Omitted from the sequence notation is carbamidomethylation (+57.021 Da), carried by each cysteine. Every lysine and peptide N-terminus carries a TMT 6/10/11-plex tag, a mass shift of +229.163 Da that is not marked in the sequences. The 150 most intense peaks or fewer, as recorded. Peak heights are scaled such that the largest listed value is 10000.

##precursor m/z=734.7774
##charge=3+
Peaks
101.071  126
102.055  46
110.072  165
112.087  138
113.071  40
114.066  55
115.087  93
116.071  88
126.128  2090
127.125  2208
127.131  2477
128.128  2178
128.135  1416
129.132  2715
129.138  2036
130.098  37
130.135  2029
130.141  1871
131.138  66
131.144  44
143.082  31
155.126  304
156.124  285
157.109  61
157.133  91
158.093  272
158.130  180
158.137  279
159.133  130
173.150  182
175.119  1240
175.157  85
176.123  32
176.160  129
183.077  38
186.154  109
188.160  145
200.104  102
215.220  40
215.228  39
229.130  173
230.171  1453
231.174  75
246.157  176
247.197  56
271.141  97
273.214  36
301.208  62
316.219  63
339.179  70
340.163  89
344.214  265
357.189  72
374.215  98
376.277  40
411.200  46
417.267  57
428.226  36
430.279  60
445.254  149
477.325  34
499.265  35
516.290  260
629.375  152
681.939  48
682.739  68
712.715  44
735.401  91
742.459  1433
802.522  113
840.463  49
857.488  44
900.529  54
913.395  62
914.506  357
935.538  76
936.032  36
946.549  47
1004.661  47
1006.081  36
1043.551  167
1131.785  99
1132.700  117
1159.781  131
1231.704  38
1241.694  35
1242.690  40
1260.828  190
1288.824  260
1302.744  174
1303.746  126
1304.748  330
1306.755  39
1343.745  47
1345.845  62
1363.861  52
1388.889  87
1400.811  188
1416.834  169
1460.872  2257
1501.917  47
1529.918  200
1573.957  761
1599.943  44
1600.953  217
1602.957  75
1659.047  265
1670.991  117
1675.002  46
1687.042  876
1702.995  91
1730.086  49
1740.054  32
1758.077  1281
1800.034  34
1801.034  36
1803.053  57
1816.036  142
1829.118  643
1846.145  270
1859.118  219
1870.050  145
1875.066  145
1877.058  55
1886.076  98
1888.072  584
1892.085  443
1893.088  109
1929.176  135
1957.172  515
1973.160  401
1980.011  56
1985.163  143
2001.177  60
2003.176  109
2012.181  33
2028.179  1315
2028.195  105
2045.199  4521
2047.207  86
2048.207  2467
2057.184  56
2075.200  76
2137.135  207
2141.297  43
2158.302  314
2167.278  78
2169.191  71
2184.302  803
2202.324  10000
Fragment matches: 101.07 (imm(Q)), 102.06 (imm(E)), 112.09 (imm(R-NH3)), 126.13 (reporter), 127.13 (reporter), 127.13 (reporter), 128.13 (reporter), 128.14 (reporter), 129.13 (reporter), 129.14 (reporter), 130.14 (reporter), 130.14 (reporter), 131.14 (reporter), 131.14 (reporter), 157.11 (y1-H2O), 158.09 (y1-NH3), 175.12 (y1), 176.12 (y1+i), 229.13 (y2-NH3), 230.17 (whole tag), 231.17 (whole tag+i), 246.16 (y2), 271.14 (int(AAQ)), 316.22 (a1), 344.21 (b1), 357.19 (y3-NH3), 374.22 (y3), 417.27 (a2), 428.23 (y4-NH3), 499.27 (y5-NH3), 516.29 (y5), 629.38 (y6), 742.46 (y7), 802.52 (b3), 840.46 (y8-NH3), 857.49 (y8), 914.51 (y9), 1043.55 (y10), 1131.79 (a4), 1159.78 (b4), 1260.83 (a5), 1288.82 (b5), 1345.85 (b6), 1400.81 (y11), 1460.87 (b7), 1573.96 (b8), 1659.05 (a9), 1687.04 (b9), 1730.09 (a10), 1740.05 (b10-H2O), 1758.08 (b10), 1829.12 (b11), 1859.12 (y13), 1929.18 (a12), 1957.17 (b12), 2028.20 (b13), 2202.32 (precursor)
Plausible peptides:
1. NTKKEGDLIAAQAR (confidence 99%)
Modifications: only the fixed ones
Formula: C87[13C]12H171N24[15N]3O28
Error: +0.1 ppm
Cleavages seen: 12 of 13
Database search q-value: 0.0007
Order not fixed by the main ion series: T2-K3

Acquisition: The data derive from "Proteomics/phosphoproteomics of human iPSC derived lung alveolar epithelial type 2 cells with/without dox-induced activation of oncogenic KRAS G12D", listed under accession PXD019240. The specimen is from Homo sapiens. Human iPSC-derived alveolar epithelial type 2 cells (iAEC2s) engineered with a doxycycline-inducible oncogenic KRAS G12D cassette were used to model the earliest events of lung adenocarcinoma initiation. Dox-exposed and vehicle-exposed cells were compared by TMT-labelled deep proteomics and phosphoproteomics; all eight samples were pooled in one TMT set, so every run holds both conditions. Conditions of this sample: strain: iPSC line with NKX2-1 GFP and SFTPC tdTomato reporters; material: iPSC-derived alveolar epithelial type 2 cells; genotype: doxycycline-inducible KRAS G12D in AAVS1; extract: whole proteome; tmt mix: doxycycline vs vehicle. The proteins underwent trypsin digestion. Mass spectrometer: Q Exactive HF-X. Multiply charged fragments may be listed at their singly charged m/z, since the data were charge-deconvoluted.